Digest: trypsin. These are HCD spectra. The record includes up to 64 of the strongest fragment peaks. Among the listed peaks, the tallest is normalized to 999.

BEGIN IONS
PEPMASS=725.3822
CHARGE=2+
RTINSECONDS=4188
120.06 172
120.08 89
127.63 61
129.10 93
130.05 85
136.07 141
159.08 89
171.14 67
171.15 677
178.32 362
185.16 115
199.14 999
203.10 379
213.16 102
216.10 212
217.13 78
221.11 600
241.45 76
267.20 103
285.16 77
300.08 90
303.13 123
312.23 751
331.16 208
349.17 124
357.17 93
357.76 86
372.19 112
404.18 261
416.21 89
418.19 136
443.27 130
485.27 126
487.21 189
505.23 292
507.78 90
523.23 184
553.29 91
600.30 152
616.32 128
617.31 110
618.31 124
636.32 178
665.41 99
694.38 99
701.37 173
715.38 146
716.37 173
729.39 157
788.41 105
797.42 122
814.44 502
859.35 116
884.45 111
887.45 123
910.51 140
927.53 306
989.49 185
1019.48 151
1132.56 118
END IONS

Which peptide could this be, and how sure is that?
VVLMSNGLISSQTT
How sure: confident, 99%

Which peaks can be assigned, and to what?
120.06 y1
221.11 y2
349.17 y3
523.23 y5
636.32 y6
199.14 b2
312.23 b3
443.27 b4
701.37 b7
814.44 b8
927.53 b9
203.10 y2-H2O
331.16 y3-H2O
418.19 y4-H2O
505.23 y5-H2O
618.31 y6-H2O
788.41 y8-H2O
989.49 y10-H2O
797.42 b8-NH3
910.51 b9-NH3
171.15 a2
716.37 p-H2O²⁺
185.16 int. VL-CO
213.16 int. VL
216.10 int. SQ
303.13 int. SSQ
372.19 int. SNGL
404.18 int. SSQT
416.21 int. ISSQ

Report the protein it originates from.
RING-type E3 ubiquitin transferase (FGENESH: predicted gene_4.125, A0A0K3CC63, Rhodotorula toruloides), residues 810 to 823 (not unique: other genes encoding it, 1).

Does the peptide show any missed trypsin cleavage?
None present.

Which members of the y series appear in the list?
y1, y2, y3, y5 and y6.

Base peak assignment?
m/z: 199.14 | Ion: b2 | Description: the first 2 residues (VV), charge 1+